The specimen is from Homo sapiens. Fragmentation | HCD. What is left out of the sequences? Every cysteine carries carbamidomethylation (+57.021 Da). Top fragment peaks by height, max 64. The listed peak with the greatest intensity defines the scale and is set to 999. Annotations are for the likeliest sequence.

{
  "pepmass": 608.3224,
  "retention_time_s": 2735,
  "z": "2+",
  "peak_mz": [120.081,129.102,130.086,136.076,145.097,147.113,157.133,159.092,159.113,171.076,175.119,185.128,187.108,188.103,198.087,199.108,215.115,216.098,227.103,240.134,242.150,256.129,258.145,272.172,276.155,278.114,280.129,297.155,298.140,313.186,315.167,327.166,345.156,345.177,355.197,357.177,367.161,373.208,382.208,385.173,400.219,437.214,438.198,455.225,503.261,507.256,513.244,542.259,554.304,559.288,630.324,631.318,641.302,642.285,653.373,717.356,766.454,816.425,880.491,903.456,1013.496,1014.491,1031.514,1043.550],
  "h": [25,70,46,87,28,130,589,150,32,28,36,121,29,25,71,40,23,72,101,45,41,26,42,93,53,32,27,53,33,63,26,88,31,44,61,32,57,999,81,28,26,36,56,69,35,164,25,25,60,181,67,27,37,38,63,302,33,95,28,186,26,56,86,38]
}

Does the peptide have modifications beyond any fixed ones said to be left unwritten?
No, none to report.

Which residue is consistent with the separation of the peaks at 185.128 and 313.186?
The match is glutamine (Q): gap 128.058, residue mass 128.059.

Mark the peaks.
129.102	y1-H2O
130.086	y1-NH3
147.113	y1
157.133	a2
159.092	W immonium
159.113	int(SV-CO)
185.128	b2
187.108	int(SV)
188.103	int(QS-CO)
198.087	int(QS-H2O)
199.108	int(PE-CO)
216.098	int(QS)
227.103	int(PE)
242.150	int(IQ)
258.145	y2-H2O
276.155	y2
297.155	int(QSV-H2O)
313.186	b3
315.167	int(QSV)
345.156	int(SAW)
345.177	int(SVSA)
355.197	y3-H2O
373.208	y3
382.208	b4-H2O
400.219	b4
507.256	y9-H2O++
542.259	y4-NH3
559.288	y4
630.324	y5
717.356	y6
816.425	y7
903.456	y8
1013.496	y9-H2O
1014.491	y9-NH3
1031.514	y9

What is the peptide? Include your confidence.
AIQSVSAWPEK (prob. 99%)

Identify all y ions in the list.
y1, y2, y3, y4, y5, y6, y7, y8 and y9.

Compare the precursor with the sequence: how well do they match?
The computed m/z is 608.3220; the error is therefore +0.6 ppm.

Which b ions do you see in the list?
b2, b3 and b4.

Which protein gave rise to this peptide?
Cytosolic non-specific dipeptidase (CNDP2, Q96KP4), residues 27 to 37.